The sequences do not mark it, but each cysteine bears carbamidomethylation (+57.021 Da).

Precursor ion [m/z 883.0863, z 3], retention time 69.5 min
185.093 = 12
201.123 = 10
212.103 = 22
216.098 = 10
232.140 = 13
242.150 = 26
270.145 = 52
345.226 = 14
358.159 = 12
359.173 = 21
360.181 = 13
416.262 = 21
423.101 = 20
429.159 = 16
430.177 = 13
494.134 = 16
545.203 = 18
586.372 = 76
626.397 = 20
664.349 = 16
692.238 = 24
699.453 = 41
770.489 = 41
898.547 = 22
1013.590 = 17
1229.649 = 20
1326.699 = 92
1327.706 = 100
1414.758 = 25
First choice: (ac)-AGVCDM(ox)APNFLSPSEDQALGLALGR
P(correct): 99%
Modifications: acetylation on the N-terminus and oxidation on M6
Monoisotopic mass: 2646.2418 Da
Mass error: -1.8 ppm
Explained intensity: 84%
Cleavages seen: 13 of 24
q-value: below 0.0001
Protein match: Single Ig IL-1-related receptor (Sigirr, Q9JLZ8)
Protein positions: 2-26
Measured neutral mass: 2646.237 Da
Residues the ladder does not order: A1-V3, A7-S12, S14-D16, G20-L21, G24-R25
Peak identities:
185.093,internal SP
201.123,internal LS
212.103,internal PN
232.140,y2
242.150,a3
270.145,b3
345.226,y3
359.173,internal PNF
416.262,y4
423.101,internal CDM(ox)
429.159,internal PSED
430.177,b4
545.203,b5
586.372,y6
692.238,b6
699.453,y7
770.489,y8
898.547,y9
1229.649,y12
1326.699,y13
1327.706,y13 iso1

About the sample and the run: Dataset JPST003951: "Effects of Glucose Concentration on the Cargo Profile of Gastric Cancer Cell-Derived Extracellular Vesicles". The sample comes from Mus musculus. Conditions of this sample: strain: GAN-KP gastric cancer cells; material: extracellular vesicles from conditioned medium. Proteolysis: trypsin. Instrument = Q Exactive.